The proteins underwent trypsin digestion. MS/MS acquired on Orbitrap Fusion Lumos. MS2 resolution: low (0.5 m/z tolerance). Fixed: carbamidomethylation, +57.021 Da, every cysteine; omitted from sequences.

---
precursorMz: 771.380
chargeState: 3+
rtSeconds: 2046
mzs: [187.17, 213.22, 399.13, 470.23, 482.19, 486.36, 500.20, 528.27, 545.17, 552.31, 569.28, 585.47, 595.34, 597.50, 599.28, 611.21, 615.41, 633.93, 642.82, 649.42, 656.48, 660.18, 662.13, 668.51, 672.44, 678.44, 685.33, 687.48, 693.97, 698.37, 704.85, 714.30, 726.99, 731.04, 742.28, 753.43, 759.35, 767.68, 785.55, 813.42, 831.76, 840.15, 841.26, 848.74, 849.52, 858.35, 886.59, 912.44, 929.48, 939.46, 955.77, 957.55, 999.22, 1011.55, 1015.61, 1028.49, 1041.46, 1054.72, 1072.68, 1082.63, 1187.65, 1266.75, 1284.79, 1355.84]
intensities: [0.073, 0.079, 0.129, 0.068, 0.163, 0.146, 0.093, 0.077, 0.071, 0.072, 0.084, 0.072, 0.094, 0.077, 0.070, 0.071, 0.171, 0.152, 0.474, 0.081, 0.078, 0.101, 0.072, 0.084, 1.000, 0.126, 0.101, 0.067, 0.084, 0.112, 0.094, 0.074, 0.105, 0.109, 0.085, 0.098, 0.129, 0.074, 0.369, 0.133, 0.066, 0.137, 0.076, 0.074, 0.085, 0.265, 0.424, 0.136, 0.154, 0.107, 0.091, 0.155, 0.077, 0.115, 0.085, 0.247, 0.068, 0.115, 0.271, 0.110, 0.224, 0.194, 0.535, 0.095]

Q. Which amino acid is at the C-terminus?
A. R, that is, arginine.

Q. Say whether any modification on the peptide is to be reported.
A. No, none.

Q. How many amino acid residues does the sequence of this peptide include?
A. Number of residues: 22.

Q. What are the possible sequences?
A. VVDENGEDVAPDGETIGEIVVR
Probability correct: 99%

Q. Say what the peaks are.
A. 187.17 y3 2+, 486.36 y4, 585.47 y11-H2O 2+, 597.50 y5-H2O, 615.41 y5, 633.93 y12-H2O 2+, 642.82 y12 2+, 649.42 b13 2+, 672.44 y6, 678.44 y13 2+, 704.85 b14-H2O 2+, 714.30 b14 2+, 785.55 y7, 849.52 b17 2+, 858.35 b8, 886.59 y8, 929.48 a9, 939.46 b9-H2O, 957.55 b9, 1015.61 y9, 1028.49 b10, 1054.72 y10-H2O, 1072.68 y10, 1187.65 y11, 1266.75 y12-H2O, 1284.79 y12, 1355.84 y13

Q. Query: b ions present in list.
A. b8, b9, b10, b13, b14 and b17.